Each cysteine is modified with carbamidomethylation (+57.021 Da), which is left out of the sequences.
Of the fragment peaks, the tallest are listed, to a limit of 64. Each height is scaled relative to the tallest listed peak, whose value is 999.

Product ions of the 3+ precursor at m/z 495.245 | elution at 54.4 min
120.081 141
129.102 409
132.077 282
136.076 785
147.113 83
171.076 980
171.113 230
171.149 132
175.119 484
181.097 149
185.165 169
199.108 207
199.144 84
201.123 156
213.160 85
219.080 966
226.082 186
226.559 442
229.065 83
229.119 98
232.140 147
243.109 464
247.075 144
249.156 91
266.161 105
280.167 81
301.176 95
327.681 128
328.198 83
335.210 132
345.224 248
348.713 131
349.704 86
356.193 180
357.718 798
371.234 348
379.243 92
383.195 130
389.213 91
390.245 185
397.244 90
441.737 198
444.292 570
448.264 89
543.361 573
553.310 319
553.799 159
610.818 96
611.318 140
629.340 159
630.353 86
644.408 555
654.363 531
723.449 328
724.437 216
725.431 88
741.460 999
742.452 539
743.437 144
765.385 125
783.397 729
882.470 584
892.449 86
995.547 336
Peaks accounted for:
136.076 → imm. Y
175.119 → y1
219.080 → a2
229.065 → b2-H2O
247.075 → b2
327.681 → y5²⁺
356.193 → internal-NQL
383.195 → y6-H2O²⁺
390.245 → y3
441.737 → y7²⁺
553.310 → y4
553.799 → y9-NH3²⁺
610.818 → y10-NH3²⁺
611.318 → y10-NH3²⁺ M+1
654.363 → y5
765.385 → y6-H2O
783.397 → y6
882.470 → y7
995.547 → y8
Match: DMNQLVETYSKR (firm, 99%)
Formula: C62H102N18O22S; Explained intensity: 36%; Bond coverage: 8 of 11; From protein: Transcriptional regulator (Ferpe_0965, H9UC32); Residues: 150-161; Taxon: Fervidobacterium pennivorans; Measured neutral mass: 1482.713 Da; Residues the ladder does not order: D1-M2, N3-Q4, S10-K11
Probable co-eluting peptide: HKLSYLPTVVLGR, 3+, precursor 494.96. Ions: y2 232.140, b2 266.161, y3 345.224, b3 379.243, y4 444.292, y5 543.361, b5 629.340, y6 644.408, y7 741.460

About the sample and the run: The sample derives from Fervidobacterium pennivorans DSM 9078. Recorded for this sample: strain: DSM 9078; genome: CP003260. The proteins underwent trypsin digestion. The mass spectrometer used for acquisition was Orbitrap Exploris 480.